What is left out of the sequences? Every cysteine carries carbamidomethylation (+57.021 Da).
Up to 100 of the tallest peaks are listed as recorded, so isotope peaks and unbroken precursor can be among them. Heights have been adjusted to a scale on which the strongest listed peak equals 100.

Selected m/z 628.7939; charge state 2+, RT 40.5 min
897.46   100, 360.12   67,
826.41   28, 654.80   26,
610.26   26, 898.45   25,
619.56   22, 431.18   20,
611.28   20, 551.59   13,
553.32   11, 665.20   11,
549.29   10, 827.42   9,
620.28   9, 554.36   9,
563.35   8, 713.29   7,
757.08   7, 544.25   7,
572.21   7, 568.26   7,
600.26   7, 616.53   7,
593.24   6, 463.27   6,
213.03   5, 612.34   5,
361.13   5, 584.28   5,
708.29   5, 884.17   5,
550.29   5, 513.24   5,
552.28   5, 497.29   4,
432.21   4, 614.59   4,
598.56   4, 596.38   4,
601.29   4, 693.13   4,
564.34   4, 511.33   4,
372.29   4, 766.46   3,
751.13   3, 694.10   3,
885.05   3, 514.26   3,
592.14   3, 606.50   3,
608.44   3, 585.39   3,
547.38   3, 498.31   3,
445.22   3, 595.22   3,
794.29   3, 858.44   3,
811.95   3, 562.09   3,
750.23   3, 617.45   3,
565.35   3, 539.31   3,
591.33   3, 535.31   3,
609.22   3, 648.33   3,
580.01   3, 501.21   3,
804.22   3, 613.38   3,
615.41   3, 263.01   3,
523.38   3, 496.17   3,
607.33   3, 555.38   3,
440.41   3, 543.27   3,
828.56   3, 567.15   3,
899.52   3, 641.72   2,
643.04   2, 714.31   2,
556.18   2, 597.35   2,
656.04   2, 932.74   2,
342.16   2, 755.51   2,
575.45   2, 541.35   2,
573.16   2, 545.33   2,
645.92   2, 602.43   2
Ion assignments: 263.01 (y2) | 342.16 (y3-H2O) | 360.12 (y3) | 361.13 (y3 M+1) | 431.18 (y4) | 432.21 (y4 M+1) | 544.25 (y5) | 545.33 (y5 M+1) | 584.28 (b5) | 619.56 (parent-H2O^2) | 713.29 (b6) | 714.31 (b6 M+1) | 826.41 (b7) | 827.42 (b7 M+1) | 897.46 (b8) | 898.45 (b8 M+1)
Rank 1: HADFLELAPDE
Confidence: very strong, 99%
Could also be: none
PTMs: none
Theoretical neutral mass: 1255.5721 Da
Share of listed intensity explained: 44%
Cleavages seen: 5 of 10
Termini: one end was not made by the enzyme

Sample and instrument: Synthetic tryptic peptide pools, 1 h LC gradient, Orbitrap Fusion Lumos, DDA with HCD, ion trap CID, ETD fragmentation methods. Sample details: run type: standard; material: synthetic tryptic peptide pool. Fragmented by CID. Fragments were measured at unit resolution, so match them within 0.5 m/z. No biological sample was used; the peptides were synthesised.